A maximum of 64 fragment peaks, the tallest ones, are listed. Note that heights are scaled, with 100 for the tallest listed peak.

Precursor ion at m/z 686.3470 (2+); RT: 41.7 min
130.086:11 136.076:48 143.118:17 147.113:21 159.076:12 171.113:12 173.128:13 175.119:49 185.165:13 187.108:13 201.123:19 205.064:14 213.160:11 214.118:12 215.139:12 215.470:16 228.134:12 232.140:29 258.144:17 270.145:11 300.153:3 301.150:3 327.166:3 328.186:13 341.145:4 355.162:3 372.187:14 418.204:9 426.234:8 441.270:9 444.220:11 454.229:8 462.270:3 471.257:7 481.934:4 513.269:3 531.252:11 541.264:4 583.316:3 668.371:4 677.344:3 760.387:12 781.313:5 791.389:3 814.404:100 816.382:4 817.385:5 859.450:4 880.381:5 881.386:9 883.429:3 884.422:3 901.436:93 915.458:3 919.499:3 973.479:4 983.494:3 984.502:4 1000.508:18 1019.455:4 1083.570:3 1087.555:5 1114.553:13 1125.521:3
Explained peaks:
- y1 +R, 175.119
- y2 +G, 232.140
- y4 +PD, 444.220
- y5 +S, 531.252
- y8 +PSV, 814.404
- y9 +S, 901.436
- y10 +V, 1000.508
- y11 +N, 1114.553
- b3 +SGI, 258.144
- b4 +N, 372.187
- b5 +V, 471.257
- y9-H2O, 883.429
- b4-NH3, 355.162
- b5-NH3, 454.229
- b6-NH3, 541.264
- p-H2O^2+, 677.344
- GI-CO internal, 143.118
- GI internal, 171.113
- VS internal, 187.108
- NV internal, 214.118
- IN internal, 228.134
- NVS internal, 301.150
Best candidate: SGINVSPSVSPDGR - confident
Modifications: none
Chemical formula: C56H94N18O22
Calculated monoisotopic mass: 1370.6790 Da
Mass error: +0.3 ppm
Share of listed intensity explained: 57%
Bonds covered: 8 of 13
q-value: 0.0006

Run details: Proteins were cut into peptides with trypsin. Tandem mass spectra were obtained on Q Exactive.